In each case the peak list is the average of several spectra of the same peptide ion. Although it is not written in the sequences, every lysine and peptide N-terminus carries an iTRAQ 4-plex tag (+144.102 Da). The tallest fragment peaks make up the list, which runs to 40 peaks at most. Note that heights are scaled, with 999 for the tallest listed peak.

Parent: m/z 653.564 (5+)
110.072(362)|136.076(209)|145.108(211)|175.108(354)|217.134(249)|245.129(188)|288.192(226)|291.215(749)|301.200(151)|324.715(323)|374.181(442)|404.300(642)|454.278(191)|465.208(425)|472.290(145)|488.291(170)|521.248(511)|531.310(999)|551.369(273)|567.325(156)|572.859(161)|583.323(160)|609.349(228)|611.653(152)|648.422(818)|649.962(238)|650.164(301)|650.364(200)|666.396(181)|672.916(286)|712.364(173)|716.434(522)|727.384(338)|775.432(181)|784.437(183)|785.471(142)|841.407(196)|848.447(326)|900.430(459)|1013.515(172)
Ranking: {"NDFPLSSKFELEHSSISKHPFLK": "99%"}
Calculated mass: 3262.7838 Da | Matched intensity: 59% | Cleavages seen: 11 of 22 | Residues whose order the peaks leave open: N1-D2, P4-E10, L11-E12, S15-I16, S17-H19
Matched peaks: 110.072: imm H; 145.108: whole tag; 217.134: internal FP-CO; 245.129: internal FP; 291.215: y1; 324.715: y4++; 374.181: b2; 404.300: y2; 521.248: b3; 551.369: y3; 572.859: y7++; 611.653: b13+++; 648.422: y4; 649.962: p-H2O^5; 650.164: p-NH3^5; 650.364: p-NH3^5 M+1; 672.916: y9++; 716.434: y10++; 727.384: b10++; 848.447: b12++

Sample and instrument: The biological material was derived from Plasmodium falciparum. Fragmented using HCD.